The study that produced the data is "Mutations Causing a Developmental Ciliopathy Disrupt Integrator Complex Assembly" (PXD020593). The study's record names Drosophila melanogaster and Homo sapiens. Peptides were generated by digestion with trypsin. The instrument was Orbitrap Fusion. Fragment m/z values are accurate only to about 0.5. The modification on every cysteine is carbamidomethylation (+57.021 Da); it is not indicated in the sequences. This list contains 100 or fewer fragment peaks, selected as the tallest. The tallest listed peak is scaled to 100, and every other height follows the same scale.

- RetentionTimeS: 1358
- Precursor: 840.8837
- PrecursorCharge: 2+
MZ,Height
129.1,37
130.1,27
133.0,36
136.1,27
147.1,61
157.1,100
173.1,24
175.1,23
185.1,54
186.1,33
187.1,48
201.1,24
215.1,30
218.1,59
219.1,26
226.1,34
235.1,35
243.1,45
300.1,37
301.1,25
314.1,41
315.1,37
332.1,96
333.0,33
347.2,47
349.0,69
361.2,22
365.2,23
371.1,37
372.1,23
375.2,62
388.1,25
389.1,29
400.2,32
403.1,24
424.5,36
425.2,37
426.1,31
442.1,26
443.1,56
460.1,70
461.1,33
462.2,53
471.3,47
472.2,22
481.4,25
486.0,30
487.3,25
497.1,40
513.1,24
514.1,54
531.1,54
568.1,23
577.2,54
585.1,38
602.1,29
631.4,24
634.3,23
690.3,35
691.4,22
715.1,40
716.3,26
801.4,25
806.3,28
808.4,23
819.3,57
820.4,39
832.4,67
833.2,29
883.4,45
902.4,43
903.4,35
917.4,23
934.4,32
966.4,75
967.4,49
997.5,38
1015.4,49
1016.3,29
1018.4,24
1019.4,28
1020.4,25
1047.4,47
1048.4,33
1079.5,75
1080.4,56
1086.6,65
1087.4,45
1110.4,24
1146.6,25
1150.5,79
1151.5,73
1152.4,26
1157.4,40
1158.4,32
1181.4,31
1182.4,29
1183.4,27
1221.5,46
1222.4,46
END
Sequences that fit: {"CGNQAALM[Oxidation]ELDDSLK": "99%"}
Modifications: oxidation on M8
Formula: C67H113N19O27S2
Calculated monoisotopic mass: 1679.7495 Da
Precursor error: +2.0 ppm
Matched intensity: 33%
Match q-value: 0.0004
Species: Drosophila melanogaster
Observed mass: 1679.753 Da
Residues whose order the peaks leave open: C1-G2, S13-L14
Marked peaks: 133.0 a1; 147.1 y1; 218.1 b2; 332.1 b3; 347.2 y3; 442.1 b4-H2O; 443.1 b4-NH3; 460.1 b4; 462.2 y4; 513.1 b5-H2O; 514.1 b5-NH3; 531.1 b5; 577.2 y5; 585.1 b6-NH3; 602.1 b6; 690.3 y6; 801.4 y7-H2O; 819.3 y7; 820.4 y7 isotope; 966.4 y8; 967.4 y8 isotope; 1079.5 y9; 1080.4 y9 isotope; 1150.5 y10; 1221.5 y11